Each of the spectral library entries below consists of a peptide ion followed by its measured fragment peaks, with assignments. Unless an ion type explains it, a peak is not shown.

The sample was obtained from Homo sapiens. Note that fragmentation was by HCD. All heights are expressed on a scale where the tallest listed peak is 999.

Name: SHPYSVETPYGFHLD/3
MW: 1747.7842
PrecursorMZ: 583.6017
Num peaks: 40
110.072 235 immonium H
136.076 611 immonium Y
197.104 95 a2
207.088 89 b2-18
225.098 999 b2
233.129 534 int. PY-28
247.128 142 y2
251.150 117 int. HL
261.124 252 int. PY
285.135 74 int. FH
330.143 127 int. PYS-18
342.156 215 int. GFH
348.156 172 int. PYS
384.188 316 y3
424.701 919 y7^2+
447.223 67 int. PYSV
455.242 156 int. GFHL
475.223 121 y8^2+
485.214 121 b4
505.219 77 int. YGFH
554.236 209 b5-18
572.247 240 b5
576.267 190 int. PYSVE
588.278 647 y5
602.269 376 int. PYGFH
653.305 383 b6-18
671.315 236 b6
677.313 70 int. PYSVET
715.356 195 int. PYGFHL
751.341 470 y6
753.851 134 y13-18^2+
754.351 157 y13-18^2+ iso1
772.365 64 a7
782.347 87 b7-18
800.358 600 b7
848.395 931 y7
883.395 233 b8-18
901.405 201 b8
949.441 94 y8
1246.575 67 y11-18
Conf.: 0.99

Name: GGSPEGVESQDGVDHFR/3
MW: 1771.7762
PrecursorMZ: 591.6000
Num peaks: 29
129.103 235 int. GV-28
157.098 110 int. GV
175.120 272 y1
187.073 59 int. EG
199.109 201 int. PE-28
202.083 52 b3
227.104 202 int. PE
284.126 128 int. PEG
322.189 127 y2
365.686 291 y6^2+
383.194 49 int. PEGV
423.199 43 y7^2+
459.247 294 y3
512.236 67 int. PEGVE
522.231 122 y9-17^2+
524.577 999 y14^3+
530.746 184 y9^2+
566.261 51 b7-18
574.275 429 y4
586.260 253 y10-18^2+
595.266 263 y10^2+
673.314 646 y12^2+
728.831 142 y13-18^2+
730.366 390 y6
737.835 250 y13^2+
786.358 310 y14^2+
845.395 367 y7
973.453 46 y8
1060.486 210 y9
Conf.: 0.99

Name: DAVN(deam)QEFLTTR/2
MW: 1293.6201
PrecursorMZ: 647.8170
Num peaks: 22
101.071 107 immonium Q
102.055 134 immonium E
120.081 94 immonium F
159.076 447 a2
175.119 379 y1
185.092 73 int. TT-18
187.071 870 b2
203.102 125 int. TT
216.098 156 int. N(deam)Q-28
244.092 260 int. N(deam)Q
258.144 96 a3
276.167 94 y2
286.139 155 b3
343.161 70 int. VN(deam)Q
377.214 267 y3
490.298 174 y4
554.782 63 y9^2+
637.366 308 y5
766.408 439 y6
894.469 168 y7
992.473 87 y8-17
1009.493 999 y8
Conf.: 0.98

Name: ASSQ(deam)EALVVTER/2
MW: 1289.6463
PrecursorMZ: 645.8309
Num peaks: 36
112.086 61 immonium R-17
131.081 96 a2
158.092 109 y1-17
159.076 131 b2
175.119 707 y1
183.076 73 int. EA-18
189.087 131 int. SQ(deam)-28
199.071 128 int. SQ(deam)-18
201.087 65 int. EA
201.123 79 int. VT
217.082 313 int. SQ(deam)
228.097 186 b3-18
231.097 77 int. TE
259.092 119 int. Q(deam)E
287.134 66 y2-17
304.161 429 y2
312.118 77 int. Q(deam)EA-18
328.113 114 int. SQ(deam)E-18
330.128 76 int. Q(deam)EA
346.124 144 int. SQ(deam)E
357.139 120 b4-18
388.182 94 y3-17
405.209 304 y3
417.162 115 int. SQ(deam)EA
486.181 89 b5-18
487.249 60 y4-17
504.192 85 b5
504.277 739 y4
603.345 856 y5
716.429 891 y6
787.466 999 y7
898.497 96 y8-18
916.509 667 y8
1045.551 236 y9
1114.566 70 y10-18
1132.581 311 y10
Conf.: 0.99

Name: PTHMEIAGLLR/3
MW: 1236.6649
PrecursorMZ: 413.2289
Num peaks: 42
110.072 159 immonium H
129.066 23 int. AG
157.134 23 int. IA-28
158.092 37 y1-17
171.113 25 a2
175.119 202 y1
185.129 24 int. IA
233.095 16 int. ME-28
239.114 44 int. TH
242.150 54 int. IAG
261.090 50 int. ME
269.106 48 int. HM
271.176 79 y2-17
284.197 15 int. GLL
288.203 194 y2
298.629 109 b5^2+
318.156 84 b3-18
336.167 172 b3
355.170 39 b6^2+
355.233 19 int. IAGL
370.154 21 int. THM
380.139 54 int. HME-18
398.150 99 int. HME
401.287 123 y3
439.214 23 a4
441.282 42 y4-17
458.309 999 y4
467.208 99 b4
499.198 24 int. THME
512.318 28 y5-17
529.346 848 y5
568.256 54 a5
578.239 79 b5-18
596.250 464 b5
642.430 173 y6
681.337 19 a6
691.319 19 b6-18
709.334 88 b6
753.461 14 y7-18
771.473 34 y7
837.393 14 b8
902.514 26 y8
Conf.: 0.99